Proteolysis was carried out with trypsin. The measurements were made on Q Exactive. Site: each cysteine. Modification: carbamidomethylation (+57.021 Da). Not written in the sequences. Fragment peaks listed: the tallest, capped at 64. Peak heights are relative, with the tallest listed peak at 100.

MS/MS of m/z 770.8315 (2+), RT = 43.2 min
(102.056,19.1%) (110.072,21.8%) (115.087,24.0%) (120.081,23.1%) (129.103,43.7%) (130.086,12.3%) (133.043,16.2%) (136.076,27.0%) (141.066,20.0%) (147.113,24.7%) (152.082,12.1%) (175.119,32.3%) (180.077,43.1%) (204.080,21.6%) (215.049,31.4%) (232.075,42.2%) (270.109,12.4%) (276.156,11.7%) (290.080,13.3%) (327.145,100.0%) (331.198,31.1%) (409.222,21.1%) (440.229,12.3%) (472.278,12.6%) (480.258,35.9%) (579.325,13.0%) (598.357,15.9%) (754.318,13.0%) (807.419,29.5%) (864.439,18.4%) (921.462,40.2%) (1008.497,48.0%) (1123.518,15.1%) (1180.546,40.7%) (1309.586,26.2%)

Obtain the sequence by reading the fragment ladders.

Taking the precursor at m/z 770.8315 with its charge of 2+, we get a neutral mass of 1539.648 Da.

y series, C-terminal residue first, counted from water plus a proton (19.018):
y1 175.119: +156.101 = R
y3 409.222: +234.103 = a gap, perhaps A + Y, or F + S, or H + P
y4 480.258: +71.036 = A
y5 579.325: +99.067 = V
y7 807.419: +228.094 = a gap, perhaps D + L/I, or E + V, or M + P, or N + N
y8 864.439: +57.020 = G
y9 921.462: +57.023 = G
y10 1008.497: +87.035 = S
y11 1123.518: +115.021 = D
y12 1180.546: +57.028 = G
y13 1309.586: +129.040 = E
The whole peptide (MH+) lies 231.07 above the last y ion, matching a gap, perhaps A + C(+57.02)

Partial sequence: [gap 231.07]EGDSGG[gap 228.094]VA[gap 234.103]R.

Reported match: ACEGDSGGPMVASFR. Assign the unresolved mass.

231.07: AC(+57.02), 231.068 by calculation
228.094: PM, 228.093 by calculation
234.103: SF, 234.100 by calculation
The whole peptide comes to 1539.645 Da, against 1539.648 measured.

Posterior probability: 0.99
Peak labels: imm(E) = 102.056, imm(F) = 120.081, imm(C(cam)) = 133.043, y1 = 175.119, a2 = 204.080, b2 = 232.075, int. CE = 290.080, y3 = 409.222, y4 = 480.258, y5 = 579.325, y7 = 807.419, y8 = 864.439, y9 = 921.462, y10 = 1008.497, y11 = 1123.518, y12 = 1180.546, y13 = 1309.586